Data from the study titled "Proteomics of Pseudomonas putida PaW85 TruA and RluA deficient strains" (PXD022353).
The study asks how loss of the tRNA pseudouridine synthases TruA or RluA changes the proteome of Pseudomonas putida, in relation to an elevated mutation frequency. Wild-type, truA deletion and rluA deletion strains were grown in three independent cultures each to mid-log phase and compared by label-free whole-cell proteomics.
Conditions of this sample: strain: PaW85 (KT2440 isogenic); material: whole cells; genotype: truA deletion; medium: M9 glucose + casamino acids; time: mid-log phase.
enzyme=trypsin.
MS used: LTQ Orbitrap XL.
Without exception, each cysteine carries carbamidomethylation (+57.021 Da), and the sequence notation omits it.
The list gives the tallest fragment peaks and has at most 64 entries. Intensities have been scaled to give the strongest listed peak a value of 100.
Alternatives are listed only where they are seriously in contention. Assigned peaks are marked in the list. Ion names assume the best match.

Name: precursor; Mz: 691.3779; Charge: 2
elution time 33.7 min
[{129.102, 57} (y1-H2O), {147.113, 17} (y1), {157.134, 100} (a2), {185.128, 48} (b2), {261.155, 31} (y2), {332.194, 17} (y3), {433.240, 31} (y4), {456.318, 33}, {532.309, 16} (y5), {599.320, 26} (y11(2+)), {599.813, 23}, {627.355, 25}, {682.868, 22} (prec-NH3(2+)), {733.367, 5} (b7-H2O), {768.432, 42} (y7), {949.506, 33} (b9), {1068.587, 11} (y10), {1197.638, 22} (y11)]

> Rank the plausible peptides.
AIEN(deam)GKHVVTANK (confidence 0.95)

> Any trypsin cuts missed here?
1: after K6.

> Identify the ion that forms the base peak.
The peak at m/z 157.134 belongs to a2, i.e. the first 2 residues (AI), charge 1+, minus CO.

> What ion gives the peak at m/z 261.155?
mz=261.155; ion=y2; description=the last 2 residues (NK), charge 1+

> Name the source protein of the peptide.
Homoserine dehydrogenase (hom, Q88MU8), residues 91 to 103.